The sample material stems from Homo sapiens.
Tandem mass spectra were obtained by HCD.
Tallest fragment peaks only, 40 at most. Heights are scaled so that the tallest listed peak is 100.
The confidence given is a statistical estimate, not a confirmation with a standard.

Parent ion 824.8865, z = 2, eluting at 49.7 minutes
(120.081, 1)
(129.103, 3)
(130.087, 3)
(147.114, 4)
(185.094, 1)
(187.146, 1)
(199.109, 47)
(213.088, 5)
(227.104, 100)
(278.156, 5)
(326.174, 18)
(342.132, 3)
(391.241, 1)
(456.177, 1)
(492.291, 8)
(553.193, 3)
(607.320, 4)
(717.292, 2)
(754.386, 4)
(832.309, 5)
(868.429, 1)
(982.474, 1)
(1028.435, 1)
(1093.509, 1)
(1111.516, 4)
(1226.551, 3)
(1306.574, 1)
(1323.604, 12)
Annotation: y1 +K at 147.114, y2 +M at 278.156, y3 +L at 391.241, y4 +T at 492.291, y5 +D at 607.320, y6 +F at 754.386, y7 +N at 868.429, y8 +N at 982.474, y9 +E at 1111.516, y10 +D at 1226.551, y11 +P at 1323.604, b2 +PE at 227.104, b3 +V at 326.174, y1-H2O at 129.103, y1-NH3 at 130.087, y9-H2O at 1093.509, y11-NH3 at 1306.574, a2 at 199.109, int(PD-CO) at 185.094, int(PD) at 213.088, int(PDE) at 342.132, int(PDEN) at 456.177, int(PDENNF) at 717.292, imm F at 120.081
Possible identities:
1. PEVPDENNFDTLMK (prob. 99%)
Calculated mass: 1647.7450 Da
Explained intensity: 96%
Species: Homo sapiens
Observed mass: 1647.758 Da
Order not fixed by the main ion series: P1-E2